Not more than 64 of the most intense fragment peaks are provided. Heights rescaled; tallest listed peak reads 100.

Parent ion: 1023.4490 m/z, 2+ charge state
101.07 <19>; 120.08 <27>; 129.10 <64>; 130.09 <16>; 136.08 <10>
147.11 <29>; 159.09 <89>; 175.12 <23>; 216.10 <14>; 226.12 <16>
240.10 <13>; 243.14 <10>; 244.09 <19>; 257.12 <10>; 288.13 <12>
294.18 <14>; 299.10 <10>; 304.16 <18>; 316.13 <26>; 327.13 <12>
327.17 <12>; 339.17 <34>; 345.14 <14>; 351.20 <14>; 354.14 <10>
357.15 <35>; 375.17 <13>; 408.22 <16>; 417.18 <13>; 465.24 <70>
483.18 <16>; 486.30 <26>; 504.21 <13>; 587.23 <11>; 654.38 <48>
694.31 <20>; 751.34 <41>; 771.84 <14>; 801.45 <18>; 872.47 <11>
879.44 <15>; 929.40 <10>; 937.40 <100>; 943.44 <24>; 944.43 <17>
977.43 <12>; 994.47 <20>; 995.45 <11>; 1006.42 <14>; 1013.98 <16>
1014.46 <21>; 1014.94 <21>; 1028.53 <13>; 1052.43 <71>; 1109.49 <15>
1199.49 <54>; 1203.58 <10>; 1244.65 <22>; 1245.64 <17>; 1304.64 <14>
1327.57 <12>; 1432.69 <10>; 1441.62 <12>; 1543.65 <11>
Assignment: STWETNKFN(+0.98)GEGGGDGGGFK (secure)
Modified residues: deamidation on N9
Precursor mass error: +3.5 ppm
Cleavages seen: 15 of 19
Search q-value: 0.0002
Protein: Nopp140, isoform E (Nopp140, M9PFZ1)
Residues: 662-681
Fragment assignments:
mz,ion
147.11,y1
294.18,y2
351.20,y3
408.22,y4
465.24,y5
694.31,y8
751.34,y9
937.40,y11
1052.43,y12
1199.49,y13
1327.57,y14
1441.62,y15
771.84,y16(2+)
929.40,y18(2+)
375.17,b3
504.21,b4
994.47,b8
1109.49,b9
129.10,y1-H2O
130.09,y1-NH3
357.15,b3-H2O
587.23,b5-H2O
977.43,b8-NH3
1014.94,precursor-NH3(2+)
216.10,int. TN
243.14,int. NK
244.09,int. GEG
288.13,int. TW
316.13,int. WE
327.13,int. ETN-H2O
345.14,int. ETN
417.18,int. TWE
120.08,immonium F
159.09,immonium W

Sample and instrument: In terms of species, the sample is from Drosophila melanogaster. Digestion protease: trypsin. Mass spectrometer Q Exactive, fragmentation HCD.